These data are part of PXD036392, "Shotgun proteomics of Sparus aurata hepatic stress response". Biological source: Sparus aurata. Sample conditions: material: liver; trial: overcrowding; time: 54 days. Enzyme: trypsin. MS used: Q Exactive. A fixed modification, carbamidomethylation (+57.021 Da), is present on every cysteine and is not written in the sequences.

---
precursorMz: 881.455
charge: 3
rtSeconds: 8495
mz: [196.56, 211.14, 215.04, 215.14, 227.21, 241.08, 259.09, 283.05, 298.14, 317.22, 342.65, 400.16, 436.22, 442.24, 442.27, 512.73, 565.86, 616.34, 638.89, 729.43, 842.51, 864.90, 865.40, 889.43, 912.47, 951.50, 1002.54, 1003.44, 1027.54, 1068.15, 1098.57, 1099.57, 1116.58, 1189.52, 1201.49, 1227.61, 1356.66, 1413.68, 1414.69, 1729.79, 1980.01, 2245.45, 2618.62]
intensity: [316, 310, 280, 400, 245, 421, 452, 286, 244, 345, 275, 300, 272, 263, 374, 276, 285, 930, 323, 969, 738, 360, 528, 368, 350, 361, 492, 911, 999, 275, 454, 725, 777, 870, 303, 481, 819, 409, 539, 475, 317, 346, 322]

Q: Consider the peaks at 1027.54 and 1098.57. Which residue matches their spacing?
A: The residue mass of alanine (A) is 71.04, which matches the gap of 71.03.

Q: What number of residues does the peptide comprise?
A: The peptide has 24 residues.

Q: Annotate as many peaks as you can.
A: 317.22 = y3 | 616.34 = y6 | 729.43 = y7 | 842.51 = y8 | 1002.54 = y9 | 1116.58 = y10 | 1099.57 = y20++ | 1027.54 = b9 | 1098.57 = b10 | 1227.61 = b11 | 1356.66 = b12 | 1413.68 = b13 | 298.14 = b3-H2O | 241.08 = internal-EE-H2O | 259.09 = internal-EE

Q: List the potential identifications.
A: SVEEVDRLVAEEGLNCLINNAGIK
How sure: 0.99

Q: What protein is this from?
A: Si:dkey-12e7.4 (LOC115586022, A0A671TX44), residues 79 to 102.